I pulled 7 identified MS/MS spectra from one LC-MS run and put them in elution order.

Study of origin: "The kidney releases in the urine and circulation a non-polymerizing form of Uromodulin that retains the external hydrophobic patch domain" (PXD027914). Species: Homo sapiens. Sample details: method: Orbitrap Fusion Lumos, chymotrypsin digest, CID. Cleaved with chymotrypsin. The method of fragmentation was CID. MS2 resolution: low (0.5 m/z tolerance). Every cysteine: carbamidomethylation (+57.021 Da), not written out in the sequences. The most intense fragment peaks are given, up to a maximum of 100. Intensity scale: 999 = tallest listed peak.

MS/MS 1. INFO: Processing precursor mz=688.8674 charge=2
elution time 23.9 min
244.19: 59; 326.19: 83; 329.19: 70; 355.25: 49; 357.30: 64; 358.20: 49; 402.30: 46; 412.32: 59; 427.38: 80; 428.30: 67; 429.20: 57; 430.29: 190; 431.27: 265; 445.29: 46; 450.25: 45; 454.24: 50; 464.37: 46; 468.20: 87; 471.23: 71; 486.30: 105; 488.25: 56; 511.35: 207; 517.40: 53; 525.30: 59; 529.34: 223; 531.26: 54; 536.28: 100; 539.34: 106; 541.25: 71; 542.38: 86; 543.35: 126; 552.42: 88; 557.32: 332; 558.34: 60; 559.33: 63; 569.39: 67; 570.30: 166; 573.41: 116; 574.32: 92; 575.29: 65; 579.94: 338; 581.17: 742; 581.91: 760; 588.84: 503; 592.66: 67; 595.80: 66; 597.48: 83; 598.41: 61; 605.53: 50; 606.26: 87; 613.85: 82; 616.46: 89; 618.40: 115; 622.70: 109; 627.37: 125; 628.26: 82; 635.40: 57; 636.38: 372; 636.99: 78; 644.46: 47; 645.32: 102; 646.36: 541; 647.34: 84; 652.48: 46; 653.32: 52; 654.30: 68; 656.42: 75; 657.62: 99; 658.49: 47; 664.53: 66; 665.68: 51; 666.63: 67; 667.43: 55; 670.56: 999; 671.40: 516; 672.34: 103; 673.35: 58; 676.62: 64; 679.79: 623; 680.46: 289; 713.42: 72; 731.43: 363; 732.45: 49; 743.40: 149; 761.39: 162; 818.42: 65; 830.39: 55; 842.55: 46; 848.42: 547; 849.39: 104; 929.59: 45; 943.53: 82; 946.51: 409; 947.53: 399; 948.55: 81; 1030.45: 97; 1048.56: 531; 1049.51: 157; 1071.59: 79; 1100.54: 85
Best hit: SLKTVSDSKPDLS
Conf.: 0.99
Ion assignments: 329.19 = b3, 402.30 = a4, 412.32 = b4-H2O, 430.29 = b4, 431.27 = y4, 511.35 = b5-H2O, 529.34 = b5, 542.38 = y5-NH3, 559.33 = y5, 579.94 = b11²⁺ or y11-H2O²⁺, 588.84 = y11²⁺, 616.46 = b6, 636.38 = b12²⁺ or y12-H2O²⁺, 645.32 = y12²⁺, 646.36 = y6, 647.34 = y6 M+1, 679.79 = precursor-H2O²⁺, 713.42 = b7-H2O, 731.43 = b7, 732.45 = b7 M+1, 743.40 = y7-H2O, 761.39 = y7, 818.42 = b8, 830.39 = y8-H2O, 848.42 = y8, 849.39 = y8 M+1, 946.51 = b9, 947.53 = y9, 948.55 = y9 M+1, 1048.56 = y10, 1049.51 = y10 M+1

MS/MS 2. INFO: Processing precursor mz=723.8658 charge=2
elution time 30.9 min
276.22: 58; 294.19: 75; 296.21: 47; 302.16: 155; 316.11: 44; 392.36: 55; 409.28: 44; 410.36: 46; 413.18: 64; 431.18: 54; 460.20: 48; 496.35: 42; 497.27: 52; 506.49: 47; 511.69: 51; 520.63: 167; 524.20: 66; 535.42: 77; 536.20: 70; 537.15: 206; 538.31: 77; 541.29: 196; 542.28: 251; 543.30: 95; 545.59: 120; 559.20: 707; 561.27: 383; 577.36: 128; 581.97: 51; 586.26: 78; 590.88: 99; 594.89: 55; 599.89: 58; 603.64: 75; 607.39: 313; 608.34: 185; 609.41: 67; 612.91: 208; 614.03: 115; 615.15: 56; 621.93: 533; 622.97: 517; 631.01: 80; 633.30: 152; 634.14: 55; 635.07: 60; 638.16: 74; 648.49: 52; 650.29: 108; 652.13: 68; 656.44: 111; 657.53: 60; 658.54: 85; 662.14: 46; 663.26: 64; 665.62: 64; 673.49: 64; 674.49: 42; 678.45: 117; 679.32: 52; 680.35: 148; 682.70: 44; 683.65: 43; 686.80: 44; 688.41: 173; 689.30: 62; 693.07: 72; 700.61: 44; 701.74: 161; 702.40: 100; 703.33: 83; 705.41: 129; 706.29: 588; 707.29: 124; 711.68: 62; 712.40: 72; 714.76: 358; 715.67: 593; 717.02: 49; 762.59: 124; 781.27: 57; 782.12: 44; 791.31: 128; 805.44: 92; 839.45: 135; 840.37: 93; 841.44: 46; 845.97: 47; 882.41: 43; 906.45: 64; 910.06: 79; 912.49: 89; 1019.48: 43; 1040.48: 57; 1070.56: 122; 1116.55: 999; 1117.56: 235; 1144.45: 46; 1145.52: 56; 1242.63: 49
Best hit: TTKPLDREETAW
Conf.: 0.99
Ion assignments: 276.22 = y2, 410.36 = b4-H2O, 524.20 = b5-NH3, 541.29 = b5, 559.20 = y9²⁺, 621.93 = b11²⁺, 656.44 = b6, 657.53 = b6 M+1, 714.76 = precursor-H2O²⁺, 715.67 = precursor-NH3²⁺, 791.31 = y6, 906.45 = y7, 1019.48 = y8, 1070.56 = b9, 1116.55 = y9, 1117.56 = y9 M+1, 1242.63 = b11

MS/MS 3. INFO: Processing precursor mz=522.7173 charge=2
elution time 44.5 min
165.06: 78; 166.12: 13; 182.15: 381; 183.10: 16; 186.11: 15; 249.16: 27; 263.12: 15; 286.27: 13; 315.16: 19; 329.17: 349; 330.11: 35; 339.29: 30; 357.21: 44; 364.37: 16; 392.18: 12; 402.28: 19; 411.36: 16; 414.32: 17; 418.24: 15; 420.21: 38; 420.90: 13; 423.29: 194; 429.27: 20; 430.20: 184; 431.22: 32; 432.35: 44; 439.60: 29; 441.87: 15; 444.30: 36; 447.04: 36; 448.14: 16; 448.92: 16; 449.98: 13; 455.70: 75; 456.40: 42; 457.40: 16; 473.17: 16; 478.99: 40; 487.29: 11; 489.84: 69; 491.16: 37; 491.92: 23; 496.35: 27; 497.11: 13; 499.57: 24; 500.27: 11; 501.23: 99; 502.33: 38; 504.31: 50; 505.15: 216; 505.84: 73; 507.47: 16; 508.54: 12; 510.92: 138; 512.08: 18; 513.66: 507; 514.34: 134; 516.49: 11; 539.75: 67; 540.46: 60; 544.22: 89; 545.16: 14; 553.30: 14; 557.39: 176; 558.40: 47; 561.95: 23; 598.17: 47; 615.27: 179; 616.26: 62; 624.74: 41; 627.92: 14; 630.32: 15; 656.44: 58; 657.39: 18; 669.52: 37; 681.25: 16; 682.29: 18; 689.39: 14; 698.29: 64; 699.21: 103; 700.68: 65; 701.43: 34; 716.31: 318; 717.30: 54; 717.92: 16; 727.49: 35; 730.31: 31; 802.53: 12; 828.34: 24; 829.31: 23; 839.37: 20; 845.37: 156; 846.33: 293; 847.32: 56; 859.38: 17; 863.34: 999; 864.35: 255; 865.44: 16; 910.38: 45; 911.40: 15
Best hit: NAENN(deam)ATFY
Conf.: 0.98
Ion assignments: 182.15 = y1, 329.17 = y2, 429.27 = b4, 430.20 = y3, 431.22 = y3 M+1, 501.23 = y4, 502.33 = y4 M+1, 513.66 = precursor-H2O²⁺, 544.22 = b5, 545.16 = b5 M+1, 615.27 = b6, 698.29 = b7-H2O, 699.21 = b7-NH3, 716.31 = b7, 717.30 = b7 M+1, 730.31 = y6, 845.37 = b8-H2O, 846.33 = b8-NH3, 847.32 = b8-NH3 M+1, 863.34 = b8, 864.35 = b8 M+1

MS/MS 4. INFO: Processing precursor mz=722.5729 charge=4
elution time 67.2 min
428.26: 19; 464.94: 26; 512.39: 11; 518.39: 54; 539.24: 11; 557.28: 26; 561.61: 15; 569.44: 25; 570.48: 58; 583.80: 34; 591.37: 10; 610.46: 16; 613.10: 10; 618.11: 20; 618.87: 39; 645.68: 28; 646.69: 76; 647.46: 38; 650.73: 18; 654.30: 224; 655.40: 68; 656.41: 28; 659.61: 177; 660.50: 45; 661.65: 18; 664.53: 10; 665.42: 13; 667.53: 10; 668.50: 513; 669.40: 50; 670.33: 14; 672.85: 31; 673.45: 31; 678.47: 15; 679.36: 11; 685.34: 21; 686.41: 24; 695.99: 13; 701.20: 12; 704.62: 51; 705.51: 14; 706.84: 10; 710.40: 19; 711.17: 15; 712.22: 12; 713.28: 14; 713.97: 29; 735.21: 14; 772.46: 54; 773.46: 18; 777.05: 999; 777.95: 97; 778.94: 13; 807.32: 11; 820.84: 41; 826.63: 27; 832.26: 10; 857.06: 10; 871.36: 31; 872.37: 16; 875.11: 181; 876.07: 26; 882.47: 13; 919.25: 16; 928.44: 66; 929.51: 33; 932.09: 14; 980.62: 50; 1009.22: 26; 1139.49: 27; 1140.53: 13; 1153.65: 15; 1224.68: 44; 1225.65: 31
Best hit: RSPSPCWGPNPVPYPGDLGCHESSPH
Conf.: 0.99
Ion assignments: 618.87 = b11²⁺, 654.30 = y18³⁺, 659.61 = b12-H2O²⁺, 668.50 = b12²⁺, 685.34 = b6, 777.05 = y14²⁺, 826.63 = y15²⁺, 871.36 = b7, 872.37 = b7 M+1, 875.11 = y16²⁺, 928.44 = b8, 929.51 = b8 M+1, 1139.49 = b10, 1140.53 = b10 M+1

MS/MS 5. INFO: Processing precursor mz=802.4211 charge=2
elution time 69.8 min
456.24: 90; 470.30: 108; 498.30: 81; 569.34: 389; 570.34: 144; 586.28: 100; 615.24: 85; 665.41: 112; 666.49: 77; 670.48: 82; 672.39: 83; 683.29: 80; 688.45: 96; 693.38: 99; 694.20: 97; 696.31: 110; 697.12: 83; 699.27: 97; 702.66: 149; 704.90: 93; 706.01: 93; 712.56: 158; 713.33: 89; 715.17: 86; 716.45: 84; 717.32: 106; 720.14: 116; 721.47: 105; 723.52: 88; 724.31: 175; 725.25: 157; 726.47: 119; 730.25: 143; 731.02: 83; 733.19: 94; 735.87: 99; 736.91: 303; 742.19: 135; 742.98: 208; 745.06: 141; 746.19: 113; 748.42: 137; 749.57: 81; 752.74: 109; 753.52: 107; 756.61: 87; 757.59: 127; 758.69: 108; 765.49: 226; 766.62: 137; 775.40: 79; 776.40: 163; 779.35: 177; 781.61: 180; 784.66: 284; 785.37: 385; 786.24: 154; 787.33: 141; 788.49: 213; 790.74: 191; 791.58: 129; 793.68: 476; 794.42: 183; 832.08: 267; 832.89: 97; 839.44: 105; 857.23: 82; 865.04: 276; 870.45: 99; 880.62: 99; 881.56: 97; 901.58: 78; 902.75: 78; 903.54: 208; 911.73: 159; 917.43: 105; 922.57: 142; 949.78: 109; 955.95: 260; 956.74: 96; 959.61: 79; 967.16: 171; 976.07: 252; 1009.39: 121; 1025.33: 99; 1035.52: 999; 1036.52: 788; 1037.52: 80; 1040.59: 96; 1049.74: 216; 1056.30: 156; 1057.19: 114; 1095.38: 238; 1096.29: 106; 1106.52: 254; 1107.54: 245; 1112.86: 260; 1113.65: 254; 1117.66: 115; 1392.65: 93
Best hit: IVGDLAPVN(deam)GTSQGKF
Conf.: 0.95
Ion assignments: 498.30 = b5, 569.34 = b6, 570.34 = b6 M+1, 724.31 = y7, 736.91 = y15-H2O²⁺, 765.49 = b8, 766.62 = b8 M+1, 793.68 = precursor-H2O²⁺, 839.44 = y8, 880.62 = b9, 1035.52 = y10, 1036.52 = y10 M+1, 1106.52 = y11

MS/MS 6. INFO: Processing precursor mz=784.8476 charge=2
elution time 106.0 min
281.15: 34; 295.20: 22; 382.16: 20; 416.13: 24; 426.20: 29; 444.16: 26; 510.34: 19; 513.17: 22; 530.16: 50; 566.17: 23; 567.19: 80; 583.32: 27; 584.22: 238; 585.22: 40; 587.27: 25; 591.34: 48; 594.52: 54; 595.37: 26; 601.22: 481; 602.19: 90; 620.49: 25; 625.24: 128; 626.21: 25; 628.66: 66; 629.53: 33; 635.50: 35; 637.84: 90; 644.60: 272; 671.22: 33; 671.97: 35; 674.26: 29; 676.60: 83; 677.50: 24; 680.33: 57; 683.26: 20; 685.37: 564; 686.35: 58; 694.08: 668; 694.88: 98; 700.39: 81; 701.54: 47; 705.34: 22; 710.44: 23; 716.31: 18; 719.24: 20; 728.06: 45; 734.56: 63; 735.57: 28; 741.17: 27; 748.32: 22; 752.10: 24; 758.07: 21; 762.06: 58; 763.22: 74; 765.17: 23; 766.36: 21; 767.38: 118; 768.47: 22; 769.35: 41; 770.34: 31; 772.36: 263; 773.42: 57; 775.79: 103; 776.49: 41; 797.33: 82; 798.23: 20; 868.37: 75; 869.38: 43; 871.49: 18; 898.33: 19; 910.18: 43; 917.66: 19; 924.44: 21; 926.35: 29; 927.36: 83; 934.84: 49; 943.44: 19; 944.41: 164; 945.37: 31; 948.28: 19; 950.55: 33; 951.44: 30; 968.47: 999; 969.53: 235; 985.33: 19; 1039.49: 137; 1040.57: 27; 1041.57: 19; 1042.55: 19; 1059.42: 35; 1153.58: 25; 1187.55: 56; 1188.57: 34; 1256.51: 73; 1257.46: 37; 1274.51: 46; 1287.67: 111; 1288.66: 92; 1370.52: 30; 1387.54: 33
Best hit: DANDNAPVFN(deam)QSLY
Conf.: 0.98
Ion assignments: 295.20 = y2, 382.16 = y3, 416.13 = b4, 510.34 = y4, 513.17 = b5-NH3, 530.16 = b5, 584.22 = b6-NH3, 585.22 = b6-NH3 M+1, 601.22 = b6, 602.19 = b6 M+1, 625.24 = y5, 626.21 = y5 M+1, 680.33 = b7-H2O, 769.35 = a8, 772.36 = y6, 773.42 = y6 M+1, 775.79 = precursor-H2O²⁺, 797.33 = b8, 798.23 = b8 M+1, 926.35 = b9-H2O, 927.36 = b9-NH3, 944.41 = b9, 945.37 = b9 M+1, 950.55 = y8-H2O, 968.47 = y8, 969.53 = y8 M+1, 1039.49 = y9, 1040.57 = y9 M+1, 1059.42 = b10, 1153.58 = y10, 1187.55 = b11, 1188.57 = b11 M+1, 1256.51 = b12-H2O, 1274.51 = b12, 1370.52 = b13-NH3, 1387.54 = b13

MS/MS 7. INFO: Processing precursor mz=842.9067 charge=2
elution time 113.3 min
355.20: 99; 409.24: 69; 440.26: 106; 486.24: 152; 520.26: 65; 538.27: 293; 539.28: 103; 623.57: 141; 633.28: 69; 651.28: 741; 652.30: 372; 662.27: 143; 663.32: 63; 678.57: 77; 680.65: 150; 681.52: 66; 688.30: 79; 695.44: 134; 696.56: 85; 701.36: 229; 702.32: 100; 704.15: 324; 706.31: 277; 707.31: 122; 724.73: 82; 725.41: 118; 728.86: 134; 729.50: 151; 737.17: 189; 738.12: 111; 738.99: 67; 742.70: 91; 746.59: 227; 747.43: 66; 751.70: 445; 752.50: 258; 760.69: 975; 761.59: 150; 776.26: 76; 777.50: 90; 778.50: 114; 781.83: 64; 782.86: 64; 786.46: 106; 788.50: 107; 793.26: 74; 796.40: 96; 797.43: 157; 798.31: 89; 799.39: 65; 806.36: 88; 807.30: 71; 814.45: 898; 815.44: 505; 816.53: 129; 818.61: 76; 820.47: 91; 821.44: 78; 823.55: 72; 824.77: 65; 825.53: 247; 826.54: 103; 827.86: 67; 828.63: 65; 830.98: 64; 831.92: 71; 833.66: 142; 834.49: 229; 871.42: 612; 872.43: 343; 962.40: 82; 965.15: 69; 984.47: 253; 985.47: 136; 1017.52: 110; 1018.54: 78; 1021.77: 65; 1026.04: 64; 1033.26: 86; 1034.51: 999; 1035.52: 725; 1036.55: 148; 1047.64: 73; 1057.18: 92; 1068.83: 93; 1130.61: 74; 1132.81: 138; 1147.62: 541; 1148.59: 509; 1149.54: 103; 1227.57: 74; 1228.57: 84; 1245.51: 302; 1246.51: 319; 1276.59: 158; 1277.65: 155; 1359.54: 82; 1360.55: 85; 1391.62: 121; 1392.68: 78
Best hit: N(deam)LTKNEIGYIEDGAF
Conf.: 0.85
Runners-up: NLTKN(deam)EIGYIEDGAF (confidence 0.15)
Too few site-determining ions to place the modification firmly.
Ion assignments for the leading candidate: 409.24 = y4, 440.26 = b4-H2O, 520.26 = y5-H2O, 538.27 = y5, 539.28 = y5 M+1, 633.28 = y6-H2O, 651.28 = y6, 652.30 = y6 M+1, 678.57 = y12²⁺, 701.36 = b6, 702.32 = b6 M+1, 728.86 = y13²⁺, 786.46 = a7, 796.40 = b7-H2O or y7-H2O, 797.43 = b7-NH3, 798.31 = b7-NH3 M+1, 814.45 = y7 or b7, 871.42 = y8, 872.43 = y8 M+1, 984.47 = y9, 985.47 = y9 M+1, 1017.52 = b9-NH3, 1018.54 = b9-NH3 M+1, 1034.51 = b9, 1035.52 = b9 M+1, 1130.61 = b10-NH3, 1147.62 = b10, 1227.57 = y11, 1276.59 = b11, 1277.65 = b11 M+1, 1391.62 = b12, 1392.68 = b12 M+1